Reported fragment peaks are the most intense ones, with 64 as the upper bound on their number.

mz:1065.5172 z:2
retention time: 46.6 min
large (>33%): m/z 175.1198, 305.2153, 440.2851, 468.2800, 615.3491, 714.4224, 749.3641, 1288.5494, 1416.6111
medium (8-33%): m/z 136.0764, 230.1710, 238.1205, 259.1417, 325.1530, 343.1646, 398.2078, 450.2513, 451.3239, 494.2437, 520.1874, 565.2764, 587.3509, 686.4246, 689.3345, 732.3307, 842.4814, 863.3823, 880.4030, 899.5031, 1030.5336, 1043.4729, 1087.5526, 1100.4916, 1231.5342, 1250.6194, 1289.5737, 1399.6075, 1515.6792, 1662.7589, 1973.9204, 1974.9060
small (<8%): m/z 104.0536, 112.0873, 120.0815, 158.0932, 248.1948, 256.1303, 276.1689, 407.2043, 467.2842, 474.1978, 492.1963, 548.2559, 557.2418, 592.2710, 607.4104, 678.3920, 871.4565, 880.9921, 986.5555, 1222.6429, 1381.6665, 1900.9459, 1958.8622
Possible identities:
#1 [+304.2071]-YFVQGMGYMPSASMTR (prob. 99%)
Modified residues: a TMTpro tag on the N-terminus
Elemental formula: C88[13C]7H145N21[15N]2O26S3
Monoisotopic mass: 2129.0069 Da
Precursor error: +6.1 ppm
Explained intensity: 80%
Bond coverage: 14 of 15
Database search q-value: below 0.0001
From protein: Protein NDRG1 (Ndrg1, Q62433)
Location: 307-322
Species: Mus musculus
Precursor neutral mass: 2129.020 Da
Residues whose order the peaks leave open: P10-S11
Fragment matches:
- 104.0536: Imm-M
- 112.0873: Imm-R-NH3
- 120.0815: Imm-F
- 136.0764: Imm-Y
- 158.0932: y1-NH3
- 175.1198: y1
- 238.1205: internal PSA-H2O
- 256.1303: internal PSA
- 259.1417: y2-NH3
- 276.1689: y2
- 305.2153: whole tag
- 343.1646: internal PSAS
- 407.2043: y3
- 440.2851: a1
- 468.2800: b1
- 494.2437: y4
- 548.2559: y5-NH3
- 565.2764: y5
- 587.3509: a2
- 615.3491: b2
- 686.4246: a3
- 714.4224: b3
- 732.3307: y7-NH3
- 749.3641: y7
- 842.4814: b4
- 863.3823: y8-NH3
- 880.4030: y8
- 899.5031: b5
- 1030.5336: b6
- 1043.4729: y9
- 1087.5526: b7
- 1100.4916: y10
- 1231.5342: y11
- 1250.6194: b8
- 1288.5494: y12
- 1381.6665: b9
- 1399.6075: y13-NH3
- 1416.6111: y13
- 1515.6792: y14
- 1662.7589: y15

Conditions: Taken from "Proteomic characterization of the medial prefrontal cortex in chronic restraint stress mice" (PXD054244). Origin (species): Mus musculus. Sample details: material: medial prefrontal cortex. Cleavage enzyme: trypsin. Acquisition was done on Orbitrap Fusion Lumos.